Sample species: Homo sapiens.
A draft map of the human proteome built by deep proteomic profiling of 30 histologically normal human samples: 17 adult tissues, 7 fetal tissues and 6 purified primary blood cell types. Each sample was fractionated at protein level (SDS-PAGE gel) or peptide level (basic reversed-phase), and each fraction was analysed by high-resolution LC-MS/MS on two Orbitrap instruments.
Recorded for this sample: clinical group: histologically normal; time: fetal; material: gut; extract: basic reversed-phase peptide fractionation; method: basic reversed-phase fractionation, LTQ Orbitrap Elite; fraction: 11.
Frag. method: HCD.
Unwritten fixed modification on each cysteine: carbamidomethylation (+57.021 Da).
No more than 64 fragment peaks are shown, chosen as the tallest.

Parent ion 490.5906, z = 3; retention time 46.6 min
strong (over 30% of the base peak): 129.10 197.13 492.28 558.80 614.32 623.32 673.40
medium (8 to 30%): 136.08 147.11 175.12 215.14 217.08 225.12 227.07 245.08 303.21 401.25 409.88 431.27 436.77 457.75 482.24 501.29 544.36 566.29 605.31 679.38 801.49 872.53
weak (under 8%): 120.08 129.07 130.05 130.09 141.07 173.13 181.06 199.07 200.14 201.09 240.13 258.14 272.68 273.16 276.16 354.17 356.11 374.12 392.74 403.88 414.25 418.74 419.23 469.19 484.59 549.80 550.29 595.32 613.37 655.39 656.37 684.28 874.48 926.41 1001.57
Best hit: (-17.03)-QLEDEAKELQKR
Conf.: 0.99
Protein: Proenkephalin-A (PENK, P01210) | Measured neutral mass: 1468.750 Da | Order taken from the database: Q1-L2
Annotation:
m/z 175.12: y1
m/z 197.13: a2
m/z 200.14: int(AK)
m/z 201.09: int(EA)
m/z 217.08: int(ED-CO)
m/z 225.12: b2
m/z 227.07: int(ED-H2O)
m/z 240.13: int(KE-H2O)
m/z 245.08: int(ED)
m/z 258.14: int(KE)
m/z 272.68: y4²⁺
m/z 303.21: y2
m/z 354.17: b3
m/z 356.11: int(EDE-H2O)
m/z 374.12: int(EDE)
m/z 392.74: y6-NH3²⁺
m/z 401.25: y6²⁺
m/z 414.25: y3-NH3
m/z 431.27: y3
m/z 436.77: y7²⁺
m/z 469.19: b4
m/z 484.59: parent-H2O³⁺
m/z 492.28: y8-H2O²⁺
m/z 501.29: y8²⁺
m/z 544.36: y4
m/z 549.80: y9-H2O²⁺
m/z 550.29: y9-NH3²⁺
m/z 558.80: y9²⁺
m/z 614.32: y10-H2O²⁺
m/z 623.32: y10²⁺
m/z 655.39: y5-H2O
m/z 656.37: y5-NH3
m/z 673.40: y5
m/z 801.49: y6
m/z 872.53: y7
m/z 926.41: b8
m/z 1001.57: y8